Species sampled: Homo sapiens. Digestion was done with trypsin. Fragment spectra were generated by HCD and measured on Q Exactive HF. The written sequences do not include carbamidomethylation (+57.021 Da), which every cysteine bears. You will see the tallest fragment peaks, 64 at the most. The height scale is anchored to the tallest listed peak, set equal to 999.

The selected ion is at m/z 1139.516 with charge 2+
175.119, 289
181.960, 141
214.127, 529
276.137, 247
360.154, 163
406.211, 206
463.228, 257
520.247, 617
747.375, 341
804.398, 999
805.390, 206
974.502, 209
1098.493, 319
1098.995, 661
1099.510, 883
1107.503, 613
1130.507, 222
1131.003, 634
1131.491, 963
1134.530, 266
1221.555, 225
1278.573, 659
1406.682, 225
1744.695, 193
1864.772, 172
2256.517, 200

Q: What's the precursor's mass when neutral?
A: First m/z − 1.00728, then × 2: 2277.017 Da.

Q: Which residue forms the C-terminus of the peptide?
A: Arginine, R.

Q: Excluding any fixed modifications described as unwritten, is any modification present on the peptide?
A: Yes. Modification list: oxidation on M8.

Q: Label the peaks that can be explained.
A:
y1 +R 175.119
y4 +GSS 406.211
y5 +G 463.228
y6 +G 520.247
y9 +GGI 747.375
y10 +G 804.398
y12 +GI 974.502
y13 +C 1134.530
y14 +S 1221.555
y15 +G 1278.573
y16 +K 1406.682
b2 +QF 276.137
b3-NH3 360.154
precursor-H2O++ 1130.507
precursor-NH3++ 1131.003

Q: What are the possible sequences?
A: QFTSSSSM[Oxidation]KGSCGIGGGIGGGSSR (99%)

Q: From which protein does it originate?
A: Keratin, type I cytoskeletal 14 (KRT14, P02533), residues 7 to 30; it is shared, with other genes numbering 1.

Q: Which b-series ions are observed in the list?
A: b2.